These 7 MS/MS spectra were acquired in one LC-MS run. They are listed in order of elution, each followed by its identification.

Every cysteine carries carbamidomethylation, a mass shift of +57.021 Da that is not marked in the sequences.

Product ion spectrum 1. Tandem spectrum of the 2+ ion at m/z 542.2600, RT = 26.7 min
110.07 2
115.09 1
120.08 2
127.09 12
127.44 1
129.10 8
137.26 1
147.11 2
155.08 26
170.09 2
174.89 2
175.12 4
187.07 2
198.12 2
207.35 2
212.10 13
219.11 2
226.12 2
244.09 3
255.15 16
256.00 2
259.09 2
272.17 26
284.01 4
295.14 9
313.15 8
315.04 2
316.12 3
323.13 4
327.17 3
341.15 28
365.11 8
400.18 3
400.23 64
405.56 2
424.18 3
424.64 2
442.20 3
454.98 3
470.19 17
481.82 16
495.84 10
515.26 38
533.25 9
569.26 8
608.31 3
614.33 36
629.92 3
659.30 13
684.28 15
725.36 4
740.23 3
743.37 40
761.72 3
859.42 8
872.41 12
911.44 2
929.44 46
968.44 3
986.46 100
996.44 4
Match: PGGEEVDGAPR
Match confidence: 0.99
Other candidates: nothing close
PTMs: none | Error: +5.7 ppm | Share of listed intensity explained: 81% | Bonds covered: 9 of 10 | Protein match: General transcription factor 3C polypeptide 2 (GTF3C2, Q8WUA4) | Location: 234-244 | Species: Homo sapiens
Annotated peaks:
986.46: y10
400.23: y4
929.44: y9
743.37: y7
515.26: y5
614.33: y6
341.15: b4
155.08: b2
272.17: y2
470.19: b5
255.15: y2-NH3
684.28: b7
212.10: b3
872.41: y8
127.09: a2
533.25: precursor-H2O(2+)
313.15: a4
569.26: b6
323.13: b4-H2O
725.36: y7-H2O
175.12: y1
316.12: GEE internal
442.20: a5
968.44: y10-H2O
244.09: GGE internal
226.12: GAP internal
187.07: GE internal
259.09: EE internal

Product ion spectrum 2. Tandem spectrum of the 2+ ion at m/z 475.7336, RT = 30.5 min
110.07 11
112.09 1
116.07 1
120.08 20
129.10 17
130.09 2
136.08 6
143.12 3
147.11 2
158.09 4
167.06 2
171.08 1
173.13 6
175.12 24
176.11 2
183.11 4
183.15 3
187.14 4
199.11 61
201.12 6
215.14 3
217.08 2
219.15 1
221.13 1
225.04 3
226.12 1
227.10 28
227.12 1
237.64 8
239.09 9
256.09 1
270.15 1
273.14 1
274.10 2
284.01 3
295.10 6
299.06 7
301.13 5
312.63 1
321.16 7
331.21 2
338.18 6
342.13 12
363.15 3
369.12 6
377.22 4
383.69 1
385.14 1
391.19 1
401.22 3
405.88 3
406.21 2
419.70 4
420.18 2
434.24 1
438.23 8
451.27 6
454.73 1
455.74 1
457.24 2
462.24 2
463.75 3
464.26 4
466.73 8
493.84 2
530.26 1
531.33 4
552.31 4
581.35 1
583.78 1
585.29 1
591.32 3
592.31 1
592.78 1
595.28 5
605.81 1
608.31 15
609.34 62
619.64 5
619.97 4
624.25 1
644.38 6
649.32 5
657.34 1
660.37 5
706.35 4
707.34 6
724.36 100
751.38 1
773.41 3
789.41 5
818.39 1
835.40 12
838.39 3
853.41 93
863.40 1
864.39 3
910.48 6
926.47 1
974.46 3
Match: PEDGTLYR
Match confidence: 0.99
Other candidates: nothing close
PTMs: none | Error: +2.2 ppm | Share of listed intensity explained: 62% | Bonds covered: 7 of 7 | Protein match: General transcription factor 3C polypeptide 2 (GTF3C2, Q8WUA4) | Location: 366-373 | Species: Homo sapiens
Annotated peaks:
724.36: y6
853.41: y7
609.34: y5
199.11: a2
227.10: b2
175.12: y1
342.13: b3
835.40: y7-H2O
466.73: precursor-H2O(2+)
321.16: y2-NH3
338.18: y2
136.08: Imm-Y
451.27: y3
552.31: y4
158.09: y1-NH3
706.35: y6-H2O
187.14: TL-CO internal
215.14: TL internal
591.32: y5-H2O
274.10: DGT internal
112.09: Imm-R-NH3
592.31: y5-NH3
434.24: y3-NH3
256.09: DGT-H2O internal

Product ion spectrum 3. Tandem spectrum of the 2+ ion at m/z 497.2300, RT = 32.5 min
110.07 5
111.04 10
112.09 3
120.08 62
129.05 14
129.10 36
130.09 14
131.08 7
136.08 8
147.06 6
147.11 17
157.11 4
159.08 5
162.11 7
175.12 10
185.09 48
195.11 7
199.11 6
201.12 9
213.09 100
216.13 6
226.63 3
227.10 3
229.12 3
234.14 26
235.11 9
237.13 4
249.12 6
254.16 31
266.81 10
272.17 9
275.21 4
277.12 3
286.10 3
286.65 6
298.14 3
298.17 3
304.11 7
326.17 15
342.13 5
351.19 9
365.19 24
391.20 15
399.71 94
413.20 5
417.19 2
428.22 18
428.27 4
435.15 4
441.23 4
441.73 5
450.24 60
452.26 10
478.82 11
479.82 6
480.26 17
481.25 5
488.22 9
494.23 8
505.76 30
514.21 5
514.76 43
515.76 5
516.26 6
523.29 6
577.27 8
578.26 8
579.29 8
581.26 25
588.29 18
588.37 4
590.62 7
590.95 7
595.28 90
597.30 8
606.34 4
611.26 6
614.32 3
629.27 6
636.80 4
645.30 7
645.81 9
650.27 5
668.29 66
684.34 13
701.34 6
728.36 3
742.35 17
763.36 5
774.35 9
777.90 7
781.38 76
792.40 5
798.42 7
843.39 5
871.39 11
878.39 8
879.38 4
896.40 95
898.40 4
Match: PDLSSEMSK
Match confidence: 0.90
Other candidates: nothing close
PTMs: none | Error: -3.0 ppm | Share of listed intensity explained: 40% | Bonds covered: 8 of 8 | Protein match: General transcription factor 3C polypeptide 2 (GTF3C2, Q8WUA4) | Location: 82-90 | Species: Homo sapiens
Annotated peaks:
213.09: b2
896.40: y8
781.38: y7
668.29: y6
185.09: a2
129.10: y1-H2O
234.14: y2
581.26: y5
365.19: y3
147.11: y1
326.17: b3
130.09: y1-NH3
488.22: precursor-H2O(2+)
494.23: y4
878.39: y8-H2O
304.11: SSE internal
629.27: b6
611.26: b6-H2O
216.13: y2-H2O
413.20: b4
879.38: y8-NH3
286.10: SSE-H2O internal
298.17: a3
417.19: LSSE internal

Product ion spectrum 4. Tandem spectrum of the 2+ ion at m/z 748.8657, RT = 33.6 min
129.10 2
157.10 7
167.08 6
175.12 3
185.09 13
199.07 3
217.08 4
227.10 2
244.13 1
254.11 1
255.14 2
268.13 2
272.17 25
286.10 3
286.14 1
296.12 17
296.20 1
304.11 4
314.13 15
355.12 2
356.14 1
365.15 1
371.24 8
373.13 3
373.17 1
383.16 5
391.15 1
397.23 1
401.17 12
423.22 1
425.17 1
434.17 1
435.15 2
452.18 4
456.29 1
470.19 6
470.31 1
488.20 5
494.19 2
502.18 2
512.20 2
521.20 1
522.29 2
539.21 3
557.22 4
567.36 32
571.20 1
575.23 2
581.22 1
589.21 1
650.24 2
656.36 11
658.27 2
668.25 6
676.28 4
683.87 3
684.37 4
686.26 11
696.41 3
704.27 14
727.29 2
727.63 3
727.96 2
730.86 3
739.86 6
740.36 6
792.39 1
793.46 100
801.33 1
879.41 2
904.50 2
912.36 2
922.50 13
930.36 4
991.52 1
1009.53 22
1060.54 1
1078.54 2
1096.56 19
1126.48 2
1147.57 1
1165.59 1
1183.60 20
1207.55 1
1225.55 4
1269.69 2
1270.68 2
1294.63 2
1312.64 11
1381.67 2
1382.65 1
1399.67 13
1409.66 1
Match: PSESSSEPEPVVPR
Match confidence: 0.99
Other candidates: nothing close
PTMs: none | Error: +0.9 ppm | Share of listed intensity explained: 84% | Bonds covered: 13 of 13 | Protein match: General transcription factor 3C polypeptide 2 (GTF3C2, Q8WUA4) | Location: 263-276 | Species: Homo sapiens
Annotated peaks:
793.46: y7
567.36: y5
272.17: y2
1009.53: y9
1183.60: y11
1096.56: y10
296.12: b3-H2O
314.13: b3
704.27: b7
185.09: b2
922.50: y8
1399.67: y13
401.17: b4
686.26: b7-H2O
1312.64: y12
371.24: y3
157.10: a2
167.08: b2-H2O
470.19: b5-H2O
740.36: precursor-H2O(2+) isotope
739.86: precursor-H2O(2+)
383.16: b4-H2O
488.20: b5
1225.55: b12
217.08: SE internal
304.11: SES internal
930.36: b9
557.22: b6-H2O
676.28: a7
175.12: y1
199.07: SE-H2O internal
286.10: SES-H2O internal
696.41: y6
575.23: b6
255.14: y2-NH3
227.10: EP internal
1126.48: b11
522.29: PEPVV internal
904.50: y8-H2O
1294.63: y12-H2O
912.36: b9-H2O
1381.67: y13-H2O
423.22: PEPV internal
1165.59: y11-H2O
991.52: y9-H2O
373.17: a4
801.33: b8
470.31: y4
296.20: PVV internal
356.14: EPE internal
286.14: a3
1382.65: y13-NH3
1207.55: b12-H2O
397.23: y7(2+)
391.15: SESS internal

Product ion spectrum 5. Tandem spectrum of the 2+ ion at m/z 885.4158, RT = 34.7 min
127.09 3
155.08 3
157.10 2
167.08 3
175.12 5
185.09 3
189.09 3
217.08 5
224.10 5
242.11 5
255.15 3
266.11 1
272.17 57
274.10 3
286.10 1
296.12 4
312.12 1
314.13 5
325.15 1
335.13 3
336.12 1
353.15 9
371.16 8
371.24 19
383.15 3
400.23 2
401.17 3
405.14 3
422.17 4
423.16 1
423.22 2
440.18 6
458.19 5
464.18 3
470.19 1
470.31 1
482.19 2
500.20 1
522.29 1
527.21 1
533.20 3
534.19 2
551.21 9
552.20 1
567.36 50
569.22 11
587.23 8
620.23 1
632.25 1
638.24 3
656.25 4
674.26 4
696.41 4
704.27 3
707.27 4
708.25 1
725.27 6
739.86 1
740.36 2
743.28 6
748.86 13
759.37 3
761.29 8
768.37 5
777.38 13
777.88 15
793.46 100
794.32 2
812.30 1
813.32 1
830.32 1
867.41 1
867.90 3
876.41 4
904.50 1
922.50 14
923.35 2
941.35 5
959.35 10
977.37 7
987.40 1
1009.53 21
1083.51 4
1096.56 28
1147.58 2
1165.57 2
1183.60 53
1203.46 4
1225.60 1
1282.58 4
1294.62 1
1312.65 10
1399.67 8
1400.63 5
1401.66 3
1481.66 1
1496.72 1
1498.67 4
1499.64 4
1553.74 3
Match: SEGPSESSSEPEPVVPR
Match confidence: 0.99
Other candidates: nothing close
PTMs: none | Error: +3.1 ppm | Share of listed intensity explained: 83% | Bonds covered: 15 of 16 | Protein match: General transcription factor 3C polypeptide 2 (GTF3C2, Q8WUA4) | Location: 260-276 | Species: Homo sapiens
Annotated peaks:
793.46: y7
272.17: y2
1183.60: y11
567.36: y5
1096.56: y10
1009.53: y9
371.24: y3
777.88: y15(2+) isotope
922.50: y8
777.38: y15(2+)
748.86: y14(2+)
569.22: b6-H2O
959.35: b10-H2O
1312.65: y12
353.15: b4-H2O
761.29: b8
371.16: b4
1399.67: y13
587.23: b6
977.37: b10
440.18: b5-H2O
743.28: b8-H2O
175.12: y1
217.08: b2
314.13: PSE internal
224.10: GPS-H2O internal
458.19: b5
768.37: y15-H2O(2+)
242.11: GPS internal
876.41: precursor-H2O(2+)
296.12: PSE-H2O internal
656.25: b7-H2O
674.26: b7
1203.46: b12
696.41: y6
401.17: PSES internal
185.09: PS internal
274.10: b3
255.15: y2-NH3
155.08: GP internal
189.09: a2
127.09: GP-CO internal
167.08: PS-H2O internal
1553.74: y15
423.22: PEPV internal
157.10: PS-CO internal
1294.62: y12-H2O
830.32: b9-H2O
470.31: y4
522.29: PEPVV internal
739.86: y14-H2O(2+)
1496.72: y14
904.50: y8-H2O

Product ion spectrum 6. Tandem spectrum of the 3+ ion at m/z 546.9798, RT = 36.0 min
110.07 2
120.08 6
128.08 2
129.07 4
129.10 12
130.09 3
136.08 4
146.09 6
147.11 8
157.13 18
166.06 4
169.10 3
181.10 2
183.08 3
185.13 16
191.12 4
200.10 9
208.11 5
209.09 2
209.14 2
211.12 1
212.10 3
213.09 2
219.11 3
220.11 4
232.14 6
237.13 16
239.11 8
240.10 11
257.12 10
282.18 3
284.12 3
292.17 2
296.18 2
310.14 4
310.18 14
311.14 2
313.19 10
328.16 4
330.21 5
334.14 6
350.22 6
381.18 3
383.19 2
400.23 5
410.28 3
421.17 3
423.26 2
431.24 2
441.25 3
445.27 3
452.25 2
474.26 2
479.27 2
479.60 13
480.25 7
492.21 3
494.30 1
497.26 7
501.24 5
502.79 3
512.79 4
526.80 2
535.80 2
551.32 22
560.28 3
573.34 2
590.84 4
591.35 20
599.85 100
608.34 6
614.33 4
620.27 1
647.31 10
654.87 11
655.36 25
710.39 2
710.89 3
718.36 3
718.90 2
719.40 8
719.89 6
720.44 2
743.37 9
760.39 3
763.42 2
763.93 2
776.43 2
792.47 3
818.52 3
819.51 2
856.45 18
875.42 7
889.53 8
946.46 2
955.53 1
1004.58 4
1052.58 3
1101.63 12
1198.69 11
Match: LAQQPPDAVKPAIYK
Match confidence: 0.99
Other candidates: nothing close
PTMs: none | Error: +2.1 ppm | Share of listed intensity explained: 57% | Bonds covered: 13 of 14 | Protein match: General transcription factor 3C polypeptide 2 (GTF3C2, Q8WUA4) | Location: 520-534 | Species: Homo sapiens
Annotated peaks:
599.85: y11(2+)
655.36: y12-NH3(2+)
551.32: y10(2+)
591.35: y5
157.13: a2
185.13: b2
310.18: y2
1101.63: y10
129.10: y1-H2O
654.87: y12-H2O(2+)
1198.69: y11
257.12: QQ internal
313.19: b3
200.10: AQ internal
147.11: y1
608.34: PPDAVK internal
1004.58: y9
310.14: PPD internal
590.84: y11-H2O(2+)
136.08: Imm-Y
328.16: AQQ internal
130.09: y1-NH3
445.27: y8(2+)
169.10: PA internal
282.18: PAI internal
818.52: y7
284.12: PDA internal
410.28: KPAI internal
381.18: PPDA internal
441.25: b4
502.79: y9(2+)
213.09: PD internal
383.19: PDAV internal
718.90: y13-H2O(2+)
292.17: y2-H2O
423.26: y3
763.42: y14(2+)
296.18: y5(2+)
494.30: y4

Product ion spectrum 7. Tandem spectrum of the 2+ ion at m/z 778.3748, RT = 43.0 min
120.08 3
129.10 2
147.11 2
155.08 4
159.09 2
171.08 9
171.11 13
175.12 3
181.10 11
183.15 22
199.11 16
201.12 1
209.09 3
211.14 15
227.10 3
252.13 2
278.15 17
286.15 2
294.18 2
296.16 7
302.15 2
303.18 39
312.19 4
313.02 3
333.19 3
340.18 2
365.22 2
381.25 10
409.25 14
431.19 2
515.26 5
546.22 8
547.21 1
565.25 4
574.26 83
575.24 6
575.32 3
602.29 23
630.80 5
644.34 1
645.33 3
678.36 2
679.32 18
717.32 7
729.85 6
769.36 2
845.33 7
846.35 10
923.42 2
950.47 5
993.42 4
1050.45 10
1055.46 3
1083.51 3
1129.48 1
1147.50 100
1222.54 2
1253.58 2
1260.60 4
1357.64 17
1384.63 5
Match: PTPLPGFEDSPDQR
Match confidence: 0.99
Other candidates: nothing close
PTMs: none | Error: +2.3 ppm | Share of listed intensity explained: 83% | Bonds covered: 11 of 13 | Protein match: General transcription factor 3C polypeptide 2 (GTF3C2, Q8WUA4) | Location: 54-67 | Species: Homo sapiens
Annotated peaks:
1147.50: y10
574.26: y10(2+)
303.18: y2
602.29: y5
183.15: PL-CO internal
679.32: y12(2+)
278.15: b3-H2O
1357.64: y12
199.11: b2
211.14: PL internal
409.25: b4
171.11: a2
181.10: b2-H2O
381.25: a4
1050.45: y9
546.22: PGFED internal
717.32: y6
296.16: b3
729.85: y13(2+)
630.80: y11(2+)
515.26: y4
312.19: TPL internal
993.42: y8
155.08: PG internal
565.25: y10-H2O(2+)
175.12: y1
120.08: Imm-F
286.15: y2-NH3
302.15: PGF internal
365.22: PLPG internal
294.18: TPL-H2O internal
1253.58: b12
1129.48: y10-H2O

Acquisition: Organism(s): Homo sapiens. Precursor fragmentation: HCD.